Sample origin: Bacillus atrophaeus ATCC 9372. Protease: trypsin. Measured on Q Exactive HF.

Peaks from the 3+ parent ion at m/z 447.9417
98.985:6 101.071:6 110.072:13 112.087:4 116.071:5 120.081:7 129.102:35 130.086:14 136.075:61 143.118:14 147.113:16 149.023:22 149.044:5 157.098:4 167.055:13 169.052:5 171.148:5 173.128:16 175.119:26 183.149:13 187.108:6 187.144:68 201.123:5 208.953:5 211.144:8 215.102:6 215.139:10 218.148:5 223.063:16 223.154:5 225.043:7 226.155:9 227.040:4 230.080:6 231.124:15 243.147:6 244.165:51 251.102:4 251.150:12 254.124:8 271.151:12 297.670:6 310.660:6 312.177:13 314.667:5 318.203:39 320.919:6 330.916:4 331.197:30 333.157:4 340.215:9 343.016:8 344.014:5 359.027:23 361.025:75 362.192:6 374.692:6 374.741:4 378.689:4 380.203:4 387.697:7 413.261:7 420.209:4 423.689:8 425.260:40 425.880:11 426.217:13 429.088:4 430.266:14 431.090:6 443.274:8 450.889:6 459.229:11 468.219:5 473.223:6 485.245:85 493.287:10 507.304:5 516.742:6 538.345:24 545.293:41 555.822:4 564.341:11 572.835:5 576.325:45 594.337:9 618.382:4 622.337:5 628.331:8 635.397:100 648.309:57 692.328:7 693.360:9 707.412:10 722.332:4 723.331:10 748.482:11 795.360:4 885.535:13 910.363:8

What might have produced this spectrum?
TINKHLPLLHR
How sure: 0.99

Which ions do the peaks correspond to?
y1 +R 175.12
y2 +H 312.18
y3 +L 425.26
y4 +L 538.35
y5 +P 635.40
y5++ 318.20
y6 +L 748.48
y6++ 374.74
y7 +H 885.54
y7++ 443.27
y9++ +NK 564.34
b2 +TI 215.14
b5 +NKH 594.34
b5++ 297.67
b6 +L 707.41
y9-NH3++ 555.82
b5-H2O 576.33
b9-NH3++ 507.30
a2 187.14
internal NKH 380.20
internal INKH 493.29
imm H 110.07
imm R-NH3 112.09
Another precursor seems to contribute: NRVDYM(+15.99)DVSPK (3+, m/z 447.21): y1 147.11, y2 244.17, b2 271.15, y3 331.20, y4 430.27, b4 485.25, y5 545.29, b5 648.31, y6 692.33